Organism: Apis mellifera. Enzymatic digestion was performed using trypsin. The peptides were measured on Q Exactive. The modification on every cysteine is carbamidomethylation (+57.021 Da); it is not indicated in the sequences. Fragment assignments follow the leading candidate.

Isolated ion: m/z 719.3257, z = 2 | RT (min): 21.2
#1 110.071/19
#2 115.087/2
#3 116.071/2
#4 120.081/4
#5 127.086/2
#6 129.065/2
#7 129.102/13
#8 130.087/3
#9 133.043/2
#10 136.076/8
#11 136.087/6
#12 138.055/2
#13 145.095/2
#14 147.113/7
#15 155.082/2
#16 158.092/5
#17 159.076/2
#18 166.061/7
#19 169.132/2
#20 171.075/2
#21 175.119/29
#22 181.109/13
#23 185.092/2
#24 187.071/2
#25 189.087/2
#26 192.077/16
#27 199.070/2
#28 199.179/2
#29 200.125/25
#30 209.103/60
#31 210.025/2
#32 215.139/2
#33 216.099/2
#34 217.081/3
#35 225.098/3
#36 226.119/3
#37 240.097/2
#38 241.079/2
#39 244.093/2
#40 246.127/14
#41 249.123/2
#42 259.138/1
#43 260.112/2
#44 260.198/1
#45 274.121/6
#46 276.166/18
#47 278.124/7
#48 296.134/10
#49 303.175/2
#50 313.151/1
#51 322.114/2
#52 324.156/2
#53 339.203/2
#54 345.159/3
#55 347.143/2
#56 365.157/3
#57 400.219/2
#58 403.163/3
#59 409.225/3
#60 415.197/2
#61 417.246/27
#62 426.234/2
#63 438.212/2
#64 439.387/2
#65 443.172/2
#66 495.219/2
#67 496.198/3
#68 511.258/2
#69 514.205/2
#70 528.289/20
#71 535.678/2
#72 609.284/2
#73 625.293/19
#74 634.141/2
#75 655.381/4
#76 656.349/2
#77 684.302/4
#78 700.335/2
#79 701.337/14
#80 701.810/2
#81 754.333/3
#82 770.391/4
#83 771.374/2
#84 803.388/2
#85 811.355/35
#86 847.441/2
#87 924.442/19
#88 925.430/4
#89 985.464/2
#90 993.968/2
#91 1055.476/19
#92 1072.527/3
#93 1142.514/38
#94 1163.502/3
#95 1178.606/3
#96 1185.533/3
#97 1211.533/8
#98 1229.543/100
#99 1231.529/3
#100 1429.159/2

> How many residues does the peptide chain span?
13 amino acid residues.

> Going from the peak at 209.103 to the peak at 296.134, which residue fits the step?
The observed gap, 87.031, agrees with the residue mass of serine (S), 87.032.

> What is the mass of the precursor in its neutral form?
The m/z less the proton mass (1.00728), all multiplied by 2, is 1436.637 Da.

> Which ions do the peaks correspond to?
110.071 -> immonium H; 136.076 -> immonium Y; 158.092 -> y1-NH3; 159.076 -> int. GE-CO; 175.119 -> y1; 181.109 -> a2; 187.071 -> int. GE; 209.103 -> b2; 225.098 -> int. HS; 244.093 -> int. GEG; 259.138 -> y2-NH3; 276.166 -> y2; 278.124 -> b3-H2O; 296.134 -> b3; 365.157 -> b4-H2O; 443.172 -> int. HSSM; 496.198 -> b5-H2O; 514.205 -> b5; 609.284 -> b6-H2O; 625.293 -> y5; 684.302 -> b7; 754.333 -> y6; 811.355 -> y7; 924.442 -> y8; 1055.476 -> y9; 1142.514 -> y10; 1211.533 -> y11-H2O; 1229.543 -> y11

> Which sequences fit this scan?
AHSSMLGEGYETR
Posterior probability: 99%
Runners-up: none